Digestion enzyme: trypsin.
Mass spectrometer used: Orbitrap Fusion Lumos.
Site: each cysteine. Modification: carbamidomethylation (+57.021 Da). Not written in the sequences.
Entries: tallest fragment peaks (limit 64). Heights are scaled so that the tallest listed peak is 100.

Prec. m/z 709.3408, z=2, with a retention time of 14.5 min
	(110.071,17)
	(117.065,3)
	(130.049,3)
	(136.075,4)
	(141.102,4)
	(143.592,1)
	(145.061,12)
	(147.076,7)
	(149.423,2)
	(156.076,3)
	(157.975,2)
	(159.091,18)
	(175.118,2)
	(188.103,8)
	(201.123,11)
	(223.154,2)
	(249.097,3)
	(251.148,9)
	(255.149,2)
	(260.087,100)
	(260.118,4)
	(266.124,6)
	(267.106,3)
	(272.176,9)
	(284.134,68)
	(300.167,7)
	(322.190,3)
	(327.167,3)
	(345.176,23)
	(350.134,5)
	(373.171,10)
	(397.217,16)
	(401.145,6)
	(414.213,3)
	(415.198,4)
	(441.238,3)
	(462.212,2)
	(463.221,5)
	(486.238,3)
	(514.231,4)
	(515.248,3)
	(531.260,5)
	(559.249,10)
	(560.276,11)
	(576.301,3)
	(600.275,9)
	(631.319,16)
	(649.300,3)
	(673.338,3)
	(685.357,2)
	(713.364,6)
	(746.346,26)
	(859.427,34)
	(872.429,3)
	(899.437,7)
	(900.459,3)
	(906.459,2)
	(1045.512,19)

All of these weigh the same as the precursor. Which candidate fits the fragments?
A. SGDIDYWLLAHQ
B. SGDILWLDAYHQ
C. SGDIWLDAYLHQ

C, i.e. SGDIWLDAYLHQ. Matches (b and y ions) = 6 for A, 8 for B and 12 for C.

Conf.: 0.99
Labelled peaks:
260.087	b3
284.134	y2
859.427	y7
746.346	y6
345.176	a4
1045.512	y8
159.091	W immonium
110.071	H immonium
631.319	y5
397.217	y3
145.061	b2
560.276	y4
373.171	b4
559.249	b5
272.176	int IW-CO
251.148	int LH
147.076	y1
300.167	int IW
266.124	y2-H2O
350.134	int DAY
415.198	int DIW
136.075	Y immonium
414.213	int YLH
130.049	y1-NH3
117.065	a2
267.106	y2-NH3
223.154	int LH-CO